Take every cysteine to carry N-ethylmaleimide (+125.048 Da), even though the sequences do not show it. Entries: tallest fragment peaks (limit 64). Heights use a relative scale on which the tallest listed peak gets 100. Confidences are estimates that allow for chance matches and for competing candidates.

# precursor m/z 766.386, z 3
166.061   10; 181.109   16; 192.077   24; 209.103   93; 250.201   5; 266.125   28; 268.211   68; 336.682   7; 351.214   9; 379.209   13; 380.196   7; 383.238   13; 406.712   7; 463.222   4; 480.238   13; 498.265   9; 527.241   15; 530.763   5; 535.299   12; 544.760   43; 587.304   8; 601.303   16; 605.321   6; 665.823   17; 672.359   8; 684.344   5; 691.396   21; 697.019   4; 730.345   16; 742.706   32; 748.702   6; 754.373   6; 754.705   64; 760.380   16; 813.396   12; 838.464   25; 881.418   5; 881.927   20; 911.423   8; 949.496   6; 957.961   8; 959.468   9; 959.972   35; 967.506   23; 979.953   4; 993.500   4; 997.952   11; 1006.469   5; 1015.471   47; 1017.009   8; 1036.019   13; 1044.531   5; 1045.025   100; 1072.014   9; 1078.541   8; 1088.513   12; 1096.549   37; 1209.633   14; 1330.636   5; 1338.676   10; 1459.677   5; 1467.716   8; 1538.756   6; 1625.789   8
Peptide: AHGIGVHSAEEIEEFGK[Label:13C(6)15N(2)]DDLK[Label:13C(6)15N(2)]
Confidence: 99%
Next best: none
PTMs: a heavy SILAC label on K17 and a heavy SILAC label on K21 | Formula: C87[13C]12H153N23[15N]4O35 | Matched intensity: 82% | Measured neutral mass: 2296.136 Da
Peak identities: 1045.025 -> y19++, 209.103 -> b2+, 268.211 -> y2+, 1015.471 -> b19++, 544.760 -> b11++, 1096.549 -> y9+, 959.972 -> y17++, 742.706 -> y20+++, 266.125 -> b3+, 838.464 -> y7+, 967.506 -> y8+, 691.396 -> y6+, 881.927 -> y15++, 665.823 -> b13++, 601.303 -> b12++, 760.380 -> parent-H2O+++, 181.109 -> a2+, 730.345 -> b14++, 1209.633 -> y10+, 480.238 -> b10++, 379.209 -> b4+, 1036.019 -> y19-H2O++, 383.238 -> y3+, 1088.513 -> b11+, 813.396 -> y14++, 535.299 -> b6+, 1338.676 -> y11+, 351.214 -> a4+, 959.468 -> b10+, 498.265 -> y4+, 1072.014 -> b20++, 672.359 -> b7+, 957.961 -> b18++, 1467.716 -> y12+, 1078.541 -> y9-H2O+, 1625.789 -> y14+, 380.196 -> b8++, 406.712 -> b9-H2O++, 336.682 -> b7++, 1538.756 -> y13+, 605.321 -> y10++, 949.496 -> y8-H2O+, 1459.677 -> b14+, 1330.636 -> b13+, 250.201 -> y2-H2O+, 1006.469 -> b19-H2O++, 697.019 -> y19+++

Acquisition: Species sampled: Drosophila melanogaster. Peptides were produced with trypsin as the protease. MS2 spectra: HCD, acquired on Q Exactive Plus.